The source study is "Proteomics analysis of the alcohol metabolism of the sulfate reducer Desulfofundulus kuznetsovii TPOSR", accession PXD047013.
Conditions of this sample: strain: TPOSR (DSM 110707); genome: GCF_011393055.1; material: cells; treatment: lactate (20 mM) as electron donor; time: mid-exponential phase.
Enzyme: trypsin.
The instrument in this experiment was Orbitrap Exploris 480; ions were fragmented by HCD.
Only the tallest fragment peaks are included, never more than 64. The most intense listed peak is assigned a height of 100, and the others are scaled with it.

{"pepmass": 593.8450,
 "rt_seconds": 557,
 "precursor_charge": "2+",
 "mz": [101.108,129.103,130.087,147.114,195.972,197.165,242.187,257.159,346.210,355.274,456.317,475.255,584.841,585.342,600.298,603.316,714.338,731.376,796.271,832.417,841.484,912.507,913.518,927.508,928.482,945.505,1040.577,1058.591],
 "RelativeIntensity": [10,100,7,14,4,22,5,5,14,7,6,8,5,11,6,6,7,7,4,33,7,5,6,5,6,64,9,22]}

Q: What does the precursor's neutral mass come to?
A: Mass (neutral) 1185.675 Da, computed as (m/z − 1.00728) × 2.

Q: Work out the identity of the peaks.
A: y1 +K (147.114); y3 +AQ (346.210); y4 +E (475.255); y5 +Q (603.316); y6 +Q (731.376); y7 +T (832.417); y8 +L (945.505); y9 +I (1058.591); b2 +KI (242.187); b3 +L (355.274); b4 +T (456.317); b7 +QQE (841.484); b8 +A (912.507); b9 +Q (1040.577); y1-H2O (129.103); y1-NH3 (130.087); y6-NH3 (714.338); y8-H2O (927.508); y8-NH3 (928.482); a1 (101.108); p-H2O²⁺ (584.841); p-NH3²⁺ (585.342)

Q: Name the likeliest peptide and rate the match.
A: KILTQQEAQK
ID confidence: 99%

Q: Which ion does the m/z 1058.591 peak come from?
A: The ion y9 accounts for m/z 1058.591: the last 9 residues (ILTQQEAQK), charge 1+.

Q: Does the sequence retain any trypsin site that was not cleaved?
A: It contains 1, located after K1.

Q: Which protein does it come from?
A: ATP-dependent protease ATPase subunit HslU (hslU, A0A6N7IMP7, Desulfofundulus thermobenzoicus), residues 245 to 254 (not unique: other genes encoding it, 1).

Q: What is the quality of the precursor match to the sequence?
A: With a calculated m/z of 593.8431, the error comes to +3.1 ppm.